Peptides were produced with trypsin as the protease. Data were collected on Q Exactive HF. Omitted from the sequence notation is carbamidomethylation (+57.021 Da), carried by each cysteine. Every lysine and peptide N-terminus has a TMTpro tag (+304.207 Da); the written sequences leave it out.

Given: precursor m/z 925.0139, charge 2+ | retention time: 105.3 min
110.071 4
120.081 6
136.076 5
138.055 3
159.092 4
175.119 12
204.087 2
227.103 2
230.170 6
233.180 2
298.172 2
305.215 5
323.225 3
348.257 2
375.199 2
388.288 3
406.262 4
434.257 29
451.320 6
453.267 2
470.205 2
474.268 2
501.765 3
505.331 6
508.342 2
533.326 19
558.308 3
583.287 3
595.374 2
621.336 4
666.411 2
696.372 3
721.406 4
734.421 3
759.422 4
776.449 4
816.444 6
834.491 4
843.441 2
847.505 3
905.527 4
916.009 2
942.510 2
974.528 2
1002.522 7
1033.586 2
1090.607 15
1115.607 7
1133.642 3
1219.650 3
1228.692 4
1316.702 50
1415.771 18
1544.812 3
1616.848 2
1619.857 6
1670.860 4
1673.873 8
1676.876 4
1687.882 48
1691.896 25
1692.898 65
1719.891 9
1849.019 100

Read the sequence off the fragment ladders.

From precursor m/z 925.0139 and charge 2+, the neutral mass comes to 1848.013 Da.

y ions: C-terminus first, starting mass water plus a proton (19.018):
y1 175.119: +156.101 = R
y3 375.199: +200.080 = a gap that fits A + E (order open)
y4 474.268: +99.069 = V
y5 621.336: +147.068 = F
y6 734.421: +113.085 = L/I
y7 847.505: +113.084 = L/I
y8 1033.586: +186.081 = W
y9 1090.607: +57.021 = G
y10 1219.650: +129.043 = E
y11 1316.702: +97.052 = P
y12 1415.771: +99.069 = V
Delta (MH+ - last y): 433.25 = E with the terminal +304.21

b series | from N-terminus | start H+ (1.007):
b1 434.257: +433.250 = E with the terminal +304.21
b2 533.326: +99.069 = V
b4 759.422: +226.096 = a gap that fits E + P (order open)
b5 816.444: +57.022 = G
b6 1002.522: +186.078 = W
b7 1115.607: +113.085 = L/I
b8 1228.692: +113.085 = L/I

What the steps support is EVPEGWLLFV[200.080 Da]R; they leave the rest open. Read L as L or I.

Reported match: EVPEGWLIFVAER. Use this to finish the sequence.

- AE: calculated 200.080, observed 200.080
Its calculated mass is 1848.011 Da, and the precursor gives 1848.013.

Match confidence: 99%
Ions assigned: {"y1": 175.119, "y3": 375.199, "y4": 474.268, "y5": 621.336, "y6": 734.421, "y7": 847.505, "y8": 1033.586, "y9": 1090.607, "y10": 1219.650, "y11": 1316.702, "y12": 1415.771, "b1": 434.257, "b2": 533.326, "b4": 759.422, "b5": 816.444, "b6": 1002.522, "b7": 1115.607, "b8": 1228.692, "a1": 406.262, "a2": 505.331, "a6": 974.528, "precursor-H2O++": 916.009, "precursor": 1849.019, "PEGW internal": 470.205, "PEGWL internal": 583.287, "PEGWLI internal": 696.372, "Imm-F": 120.081, "Imm-W": 159.092, "intact tag": 305.215}